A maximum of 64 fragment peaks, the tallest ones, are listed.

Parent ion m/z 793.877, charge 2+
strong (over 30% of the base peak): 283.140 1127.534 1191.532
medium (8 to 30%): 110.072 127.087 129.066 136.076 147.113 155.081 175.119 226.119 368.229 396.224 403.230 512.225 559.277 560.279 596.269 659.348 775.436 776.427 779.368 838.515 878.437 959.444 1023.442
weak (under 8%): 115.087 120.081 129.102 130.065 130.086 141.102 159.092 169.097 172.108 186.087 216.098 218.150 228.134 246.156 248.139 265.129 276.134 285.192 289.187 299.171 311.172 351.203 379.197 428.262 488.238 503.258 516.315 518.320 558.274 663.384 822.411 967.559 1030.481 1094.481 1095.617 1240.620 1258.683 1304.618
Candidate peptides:
- GPQLPAPNM[Oxidation]LMMDR (35%)
- GPQLPAPNMLM[Oxidation]MDR (30%)
- GPQLPAPNMLMM[Oxidation]DR (25%)
Positional isomers that this scan does not fully resolve.
Neutral mass: 1585.739 Da
Interpreted peaks for the first candidate: 127.087: a2 | 155.081: b2 | 175.119: y1 | 265.129: b3-H2O | 283.140: b3 | 368.229: a4 | 379.197: b4-NH3 | 396.224: b4 | 512.225: y8++ | 596.269: y10++ | 959.444: y8-CH4SO | 1023.442: y8 | 1030.481: y9-CH4SO | 1094.481: y9 | 1127.534: y10-CH4SO | 1191.532: y10 | 1240.620: y11-CH4SO | 1304.618: y11

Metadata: Digestion enzyme: trypsin. The fragmentation method was HCD, and the measurements were made on Q Exactive HF.